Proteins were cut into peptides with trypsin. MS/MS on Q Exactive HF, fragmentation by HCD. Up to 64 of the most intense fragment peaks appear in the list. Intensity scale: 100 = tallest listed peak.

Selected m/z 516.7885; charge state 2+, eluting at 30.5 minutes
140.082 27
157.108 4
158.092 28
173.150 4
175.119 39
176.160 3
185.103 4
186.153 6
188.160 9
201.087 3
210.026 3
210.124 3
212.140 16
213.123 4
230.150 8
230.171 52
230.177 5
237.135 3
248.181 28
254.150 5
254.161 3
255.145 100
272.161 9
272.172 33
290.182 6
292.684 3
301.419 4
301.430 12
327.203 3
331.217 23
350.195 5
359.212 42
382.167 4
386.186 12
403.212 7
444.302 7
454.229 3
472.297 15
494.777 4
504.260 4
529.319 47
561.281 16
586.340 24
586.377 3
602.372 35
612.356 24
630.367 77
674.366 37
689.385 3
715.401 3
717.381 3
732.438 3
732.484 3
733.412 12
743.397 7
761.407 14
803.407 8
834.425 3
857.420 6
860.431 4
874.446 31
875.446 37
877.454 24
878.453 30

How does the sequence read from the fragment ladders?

Precursor neutral mass is 1031.562 Da (m/z 516.7885, charge state 2+).

Reading the y ions from the C-terminus, with water plus a proton (19.018) as the start:
y1 175.119: +156.101 = R
y2 272.172: +97.053 = P
y3 403.212: +131.040 = M
y4 504.260: +101.048 = T
y5 561.281: +57.021 = G
y6 674.366: +113.085 = L/I
From the last y ion to the intact peptide (MH+): 358.20 = a mass that would fit E, after taking off the terminal +229.16

Take a proton (1.007) as the start and read the b series from the N-terminus:
b1 359.212: +358.205 = a mass that would fit E, after taking off the terminal +229.16
b2 472.297: +113.085 = L/I
b3 529.319: +57.022 = G
b4 630.367: +101.048 = T
b5 761.407: +131.040 = M
The last b ion falls 253.15 short of MH+ minus water, which corresponds to a gap that could be P + R

Putting the steps together: {358.205}LGTMPR. This is not a full sequence. L stands for leucine or isoleucine, which have the same mass.

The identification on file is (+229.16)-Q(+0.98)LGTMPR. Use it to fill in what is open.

358.205 Da is (+229.16)-Q(+0.98), whose residues add up to 358.206.
Whole peptide: calculated 1031.564 Da, measured 1031.562.

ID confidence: very high
Fragment ions:
255.145,y(2)-17
630.367,b(4)
230.171,intact tag
529.319,b(3)
359.212,b(1)
175.119,y(1)
674.366,y(6)
602.372,a(4)
272.172,y(2)
158.092,y(1)-17
612.356,b(4)-18
331.217,a(1)
561.281,y(5)
472.297,b(2)
761.407,b(5)
733.412,a(5)
386.186,y(3)-17
272.161,int(LGT)
444.302,a(2)
743.397,b(5)-18
403.212,y(3)
254.150,int(LGT-18)
157.108,y(1)-18
504.260,y(4)
254.161,y(2)-18